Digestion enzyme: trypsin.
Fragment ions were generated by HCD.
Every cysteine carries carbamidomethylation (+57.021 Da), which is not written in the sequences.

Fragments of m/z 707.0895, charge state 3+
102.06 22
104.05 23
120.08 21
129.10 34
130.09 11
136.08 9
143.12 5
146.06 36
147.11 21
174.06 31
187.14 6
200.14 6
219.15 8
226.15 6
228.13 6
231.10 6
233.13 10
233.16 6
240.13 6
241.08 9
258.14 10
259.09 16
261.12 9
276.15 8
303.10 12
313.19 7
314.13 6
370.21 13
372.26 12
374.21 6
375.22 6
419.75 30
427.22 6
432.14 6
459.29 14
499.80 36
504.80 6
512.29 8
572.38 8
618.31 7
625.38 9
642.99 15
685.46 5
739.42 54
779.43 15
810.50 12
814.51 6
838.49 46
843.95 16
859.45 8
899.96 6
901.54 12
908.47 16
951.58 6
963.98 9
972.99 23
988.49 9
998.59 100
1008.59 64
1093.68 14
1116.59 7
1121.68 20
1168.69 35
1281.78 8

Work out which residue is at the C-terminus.
It is lysine (K).

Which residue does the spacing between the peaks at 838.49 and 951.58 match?
Spacing 113.09 -> leucine or isoleucine (L/I), residue mass 113.08.

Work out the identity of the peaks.
147.11 = y(1); 372.26 = y(3); 459.29 = y(4); 572.38 = y(5); 685.46 = y(6); 814.51 = y(7); 901.54 = y(8); 998.59 = y(9); 499.80 = y(9)²⁺; 1168.69 = y(11); 1281.78 = y(12); 512.29 = b(5); 625.38 = b(6); 313.19 = b(6)²⁺; 739.42 = b(7); 370.21 = b(7)²⁺; 838.49 = b(8); 419.75 = b(8)²⁺; 951.58 = b(9); 1008.59 = b(10); 504.80 = b(10)²⁺; 1121.68 = b(11); 129.10 = y(1)-H2O; 130.09 = y(1)-NH3; 810.50 = a(8); 1093.68 = a(11); 200.14 = int. IN-CO; 226.15 = int. PK; 228.13 = int. IN; 314.13 = int. PSE; 427.22 = int. IPSE; 102.06 = imm. E

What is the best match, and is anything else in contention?
1. RINAGLNVIGIPSEIISPKK [almost certain]

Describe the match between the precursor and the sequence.
The calculated m/z equals 707.0914; accordingly, the error equals -2.7 ppm.

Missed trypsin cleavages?
2, C-terminal to R1 and K19.

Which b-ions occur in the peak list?
b5, b6, b7, b8, b9, b10 and b11.

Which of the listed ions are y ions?
y1, y3, y4, y5, y6, y7, y8, y9, y11 and y12.